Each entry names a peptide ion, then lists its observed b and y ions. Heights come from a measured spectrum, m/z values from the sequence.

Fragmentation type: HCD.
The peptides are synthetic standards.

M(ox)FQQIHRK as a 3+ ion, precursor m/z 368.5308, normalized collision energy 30
147.11 15 y_1
220.64 19 y_3^2+
277.18 5 y_4^2+
303.21 35 y_2
405.24 15 y_6^2+
423.17 3 b_3
440.27 100 y_3
478.77 21 y_7^2+
553.36 29 y_4
681.42 21 y_5

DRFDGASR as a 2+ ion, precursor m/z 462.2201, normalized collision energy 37
175.12 100 y_1
390.21 21 y_4
404.71 32 y_7^2+
505.24 12 y_5
534.23 11 b_4
652.30 16 y_6
662.29 11 b_6

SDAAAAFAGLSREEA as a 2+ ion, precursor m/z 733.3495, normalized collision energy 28
203.07 15 b_2
274.10 69 b_3
345.14 58 b_4
416.18 41 b_5
487.21 10 b_6
634.28 11 b_7
761.38 5 y_7
832.42 100 y_8
979.48 7 y_9
1050.52 72 y_10
1121.56 44 y_11
1192.60 11 y_12
1263.63 5 y_13

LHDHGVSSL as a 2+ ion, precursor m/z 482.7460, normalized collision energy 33
110.07 22 immonium H
132.10 72 y_1
219.13 100 y_2
251.15 75 b_2
252.12 7 b_4^2+
280.63 66 b_5^2+
306.17 21 y_3
330.17 49 b_6^2+
366.18 9 b_3
373.68 46 b_7^2+
405.23 3 y_4
417.20 24 b_8^2+
462.26 4 y_5
503.24 24 b_4
560.26 60 b_5
599.31 19 y_6
659.33 55 b_6
714.34 34 y_7
746.36 10 b_7
833.39 12 b_8
851.40 18 y_8

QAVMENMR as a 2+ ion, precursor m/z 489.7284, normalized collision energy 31
175.12 16 y_1
200.10 13 b_2
299.17 7 b_3
306.16 5 y_2
340.65 8 y_5^2+
390.18 1 y_6^2+
420.20 24 y_3
549.24 58 y_4
680.29 100 y_5
779.35 69 y_6
850.39 14 y_7

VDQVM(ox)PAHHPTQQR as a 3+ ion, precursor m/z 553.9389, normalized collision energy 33
175.12 22 y_1
215.10 23 b_2
315.17 15 y_5^2+
343.16 44 b_3
452.23 11 y_7^2+
487.75 9 y_8^2+
536.28 90 y_9^2+
609.79 95 y_10^2+
629.34 64 y_5
659.33 61 y_11^2+
723.36 33 y_12^2+
766.40 26 y_6
780.87 100 y_13^2+
1071.54 16 y_9

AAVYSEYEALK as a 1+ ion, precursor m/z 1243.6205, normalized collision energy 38
143.08 26 b_2
147.11 38 y_1
242.15 100 b_3
260.20 28 y_2
331.23 30 y_3
405.21 12 b_4
460.28 17 y_4
492.25 8 b_5
621.29 10 b_6
623.34 14 y_5
752.38 2 y_6
784.35 3 b_7
839.41 3 y_7
913.39 2 b_8
1002.48 1 y_8

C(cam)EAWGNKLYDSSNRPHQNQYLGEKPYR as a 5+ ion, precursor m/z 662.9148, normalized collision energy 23
175.12 7 y_1
290.08 87 b_2
338.18 4 y_2
361.12 74 b_3
375.20 5 y_6^2+
423.68 7 b_7^2+
431.74 4 y_7^2+
435.24 17 y_3
480.22 18 b_8^2+
547.20 15 b_4
561.76 8 b_9^2+
619.27 10 b_10^2+
633.99 5 y_15^3+
634.33 9 y_10^2+
730.35 70 y_18^3+
749.39 23 y_6
762.67 6 b_19^3+
784.71 100 y_19^3+
817.03 7 b_20^3+
822.40 31 y_20^3+
846.36 12 b_7
862.48 7 y_7
959.44 7 b_8
959.44 7 b_24^3+

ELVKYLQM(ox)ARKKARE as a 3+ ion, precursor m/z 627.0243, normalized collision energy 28
148.06 10 y_1
243.13 55 b_2
342.20 11 b_3
429.77 4 y_7^2+
503.28 5 y_8^2+
503.29 5 y_4
567.31 15 y_9^2+
623.86 49 y_10^2+
631.39 3 y_5
633.36 7 b_5
705.39 100 y_11^2+
769.44 83 y_12^2+
787.49 10 y_6
818.97 44 y_13^2+

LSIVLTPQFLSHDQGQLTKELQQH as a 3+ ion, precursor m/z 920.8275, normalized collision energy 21
156.08 7 y_1
201.12 5 b_2
284.14 2 y_2
314.21 14 b_3
413.28 29 b_4
526.36 11 b_5
627.41 13 b_6
655.35 5 y_11^2+
712.86 1 y_12^2+
781.39 1 y_13^2+
824.91 3 y_14^2+
881.45 3 y_15^2+
883.46 13 y_7
954.98 2 y_16^2+
996.55 1 y_8
1019.01 2 y_17^2+
1067.54 100 y_18^2+
1118.06 59 y_19^2+
1174.60 46 y_20^2+
1181.63 1 y_10
1224.14 15 y_21^2+
1239.17 2 b_22^2+
1280.68 4 y_22^2+
1303.20 2 b_23^2+
1309.69 2 y_11
1451.79 1 b_13

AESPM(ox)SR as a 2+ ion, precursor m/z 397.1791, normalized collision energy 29
175.12 10 y_1
201.09 75 b_2
253.62 65 y_4^2+
262.15 12 y_2
297.14 24 y_5^2+
409.19 14 y_3
506.24 61 y_4
593.27 100 y_5
722.31 6 y_6

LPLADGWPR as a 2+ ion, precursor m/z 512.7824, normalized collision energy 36
175.12 3 y_1
211.14 40 b_2
272.17 10 y_2
324.23 3 b_3
395.27 2 b_4
407.71 1 y_7^2+
456.24 26 y_8^2+
458.25 3 y_3
515.27 69 y_4
630.30 29 y_5
701.34 100 y_6
814.42 72 y_7
911.47 22 y_8

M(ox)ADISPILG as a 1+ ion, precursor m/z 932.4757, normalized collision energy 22
189.12 1 y_2
219.08 4 b_2
302.21 1 y_3
334.11 8 b_3
399.26 100 y_4
447.19 20 b_4
486.29 47 y_5
534.22 71 b_5
599.38 4 y_6
631.28 7 b_6
714.40 3 y_7
744.36 49 b_7
785.44 1 y_8
857.44 76 b_8